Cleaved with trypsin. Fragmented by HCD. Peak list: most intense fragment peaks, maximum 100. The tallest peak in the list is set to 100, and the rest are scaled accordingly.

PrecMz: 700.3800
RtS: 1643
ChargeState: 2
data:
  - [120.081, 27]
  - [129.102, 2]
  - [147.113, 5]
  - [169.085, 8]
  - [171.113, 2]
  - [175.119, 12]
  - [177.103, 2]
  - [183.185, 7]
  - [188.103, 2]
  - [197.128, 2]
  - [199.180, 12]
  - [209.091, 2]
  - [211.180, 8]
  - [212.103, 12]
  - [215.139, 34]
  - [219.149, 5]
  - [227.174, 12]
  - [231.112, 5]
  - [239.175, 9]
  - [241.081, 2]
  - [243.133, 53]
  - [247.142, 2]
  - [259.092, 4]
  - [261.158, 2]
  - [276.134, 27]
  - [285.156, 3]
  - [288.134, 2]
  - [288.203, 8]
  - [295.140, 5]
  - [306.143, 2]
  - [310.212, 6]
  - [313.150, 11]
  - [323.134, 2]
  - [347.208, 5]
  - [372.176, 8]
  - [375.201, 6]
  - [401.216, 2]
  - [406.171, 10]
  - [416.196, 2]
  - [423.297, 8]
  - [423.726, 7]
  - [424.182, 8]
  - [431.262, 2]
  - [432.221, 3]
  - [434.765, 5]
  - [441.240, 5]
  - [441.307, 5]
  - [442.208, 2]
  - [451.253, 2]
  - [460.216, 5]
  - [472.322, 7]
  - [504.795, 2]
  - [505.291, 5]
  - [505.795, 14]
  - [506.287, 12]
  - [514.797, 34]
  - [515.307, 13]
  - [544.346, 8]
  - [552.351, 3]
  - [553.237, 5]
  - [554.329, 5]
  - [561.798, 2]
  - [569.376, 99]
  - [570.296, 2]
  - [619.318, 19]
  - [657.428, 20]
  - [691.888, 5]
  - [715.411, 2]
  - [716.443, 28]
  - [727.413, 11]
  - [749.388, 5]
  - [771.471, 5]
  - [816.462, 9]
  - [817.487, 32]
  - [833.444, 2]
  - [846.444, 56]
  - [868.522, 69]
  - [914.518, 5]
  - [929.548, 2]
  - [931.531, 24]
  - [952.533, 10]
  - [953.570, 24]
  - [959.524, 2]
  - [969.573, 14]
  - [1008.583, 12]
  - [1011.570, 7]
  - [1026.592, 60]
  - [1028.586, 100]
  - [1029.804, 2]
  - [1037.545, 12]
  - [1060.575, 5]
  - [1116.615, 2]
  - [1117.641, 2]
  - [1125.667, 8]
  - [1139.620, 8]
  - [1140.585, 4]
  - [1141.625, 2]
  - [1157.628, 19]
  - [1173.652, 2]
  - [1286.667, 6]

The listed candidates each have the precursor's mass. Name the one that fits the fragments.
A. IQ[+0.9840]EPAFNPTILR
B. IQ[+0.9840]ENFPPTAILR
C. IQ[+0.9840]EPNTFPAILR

C: IQ[+0.9840]EPNTFPAILR. Matched b and y ions: 9 for A, 9 for B and 13 for C.

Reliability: 99%
Peak labels:
| m/z | ion |
|---|---|
| 175.119 | y1 +R |
| 288.203 | y2 +L |
| 472.322 | y4 +AI |
| 569.376 | y5 +P |
| 716.443 | y6 +F |
| 817.487 | y7 +T |
| 931.531 | y8 +N |
| 1028.586 | y9 +P |
| 514.797 | y9^2 |
| 1157.628 | y10 +E |
| 1286.667 | y11 +Q[+0.9840] |
| 243.133 | b2 +IQ[+0.9840] |
| 372.176 | b3 +E |
| 552.351 | y5-NH3 |
| 1011.570 | y9-NH3 |
| 505.795 | y9-H2O^2 |
| 506.287 | y9-NH3^2 |
| 1139.620 | y10-H2O |
| 215.139 | a2 |
| 199.180 | int(IL-CO) |
| 212.103 | int(PN) |
| 227.174 | int(IL) |
| 241.081 | int(Q[+0.9840]E-H2O) |
| 259.092 | int(Q[+0.9840]E) |
| 295.140 | int(PNT-H2O) |
| 313.150 | int(PNT) |
| 460.216 | int(PNTF) |
| 120.081 | imm(F) |